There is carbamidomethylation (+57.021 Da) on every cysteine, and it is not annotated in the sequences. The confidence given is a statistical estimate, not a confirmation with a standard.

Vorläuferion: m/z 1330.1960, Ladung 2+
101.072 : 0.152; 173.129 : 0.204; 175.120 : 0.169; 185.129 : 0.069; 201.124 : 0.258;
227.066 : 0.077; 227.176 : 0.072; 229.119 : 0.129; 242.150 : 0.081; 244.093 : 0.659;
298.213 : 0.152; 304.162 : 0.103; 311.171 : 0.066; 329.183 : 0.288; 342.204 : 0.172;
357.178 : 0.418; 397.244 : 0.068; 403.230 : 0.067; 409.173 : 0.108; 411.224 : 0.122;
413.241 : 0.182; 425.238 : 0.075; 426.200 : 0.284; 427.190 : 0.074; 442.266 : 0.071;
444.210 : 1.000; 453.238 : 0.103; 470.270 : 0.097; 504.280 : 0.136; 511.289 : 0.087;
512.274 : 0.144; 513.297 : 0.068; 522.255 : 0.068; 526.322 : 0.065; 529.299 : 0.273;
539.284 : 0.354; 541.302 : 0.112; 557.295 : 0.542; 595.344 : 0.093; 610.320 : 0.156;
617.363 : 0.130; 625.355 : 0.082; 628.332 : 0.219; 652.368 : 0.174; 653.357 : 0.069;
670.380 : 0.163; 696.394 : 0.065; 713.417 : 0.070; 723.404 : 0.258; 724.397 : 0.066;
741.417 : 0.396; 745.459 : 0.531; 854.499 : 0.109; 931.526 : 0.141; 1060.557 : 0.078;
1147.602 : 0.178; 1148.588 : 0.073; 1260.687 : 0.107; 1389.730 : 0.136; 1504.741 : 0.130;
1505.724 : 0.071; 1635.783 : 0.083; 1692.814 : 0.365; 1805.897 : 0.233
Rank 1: SLQDIIAILGMDELSEADKLTVER
Confidence: 0.99
Not ruled out: none in contention
Mods: none
Formula: C114H195N29O41S
Precursor error: -0.4 ppm
Share of listed intensity explained: 82%
Cleavages seen: 21 of 23
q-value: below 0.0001
Source protein: ATP synthase subunit beta, mitochondrial (atp-2, P23704)
Protein positions: 421-444
Species: Neurospora crassa
Peak annotations:
- b4, 444.210
- int QD, 244.093
- b5, 557.295
- y6, 745.459
- int LQD, 357.178
- b7, 741.417
- y15, 1692.814
- b5-H2O, 539.284
- b3, 329.183
- b4-H2O, 426.200
- a5, 529.299
- b7-H2O, 723.404
- b2, 201.124
- y16, 1805.897
- a2, 173.129
- int DIIA, 413.241
- y10, 1147.602
- b6-H2O, 652.368
- int DII, 342.204
- y1, 175.120
- b6, 670.380
- int IIA, 298.213
- immonium Q, 101.072
- y8, 931.526
- y4, 504.280
- y12, 1389.730
- y5, 617.363
- y13, 1504.741
- int DI, 229.119
- b8, 854.499
- y11, 1260.687
- y2, 304.162
- y14, 1635.783
- int LQ, 242.150
- y9, 1060.557
- int II, 227.176
- a7, 713.417
- b6-NH3, 653.357
- int IA, 185.129
- y3, 403.230
- b3-H2O, 311.171
- b7-NH3, 724.397

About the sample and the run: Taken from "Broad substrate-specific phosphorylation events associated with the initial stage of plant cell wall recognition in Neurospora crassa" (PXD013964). This one is from Neurospora crassa. Experimental condition: strain: FGSC 2489; genotype: wild type; medium: Vogel's salts, pre-grown on 2% sucrose; treatment: cellobiose; dose: 0.5%; time: 2 minute. Digestion: trypsin. The mass spectrometer was Q Exactive.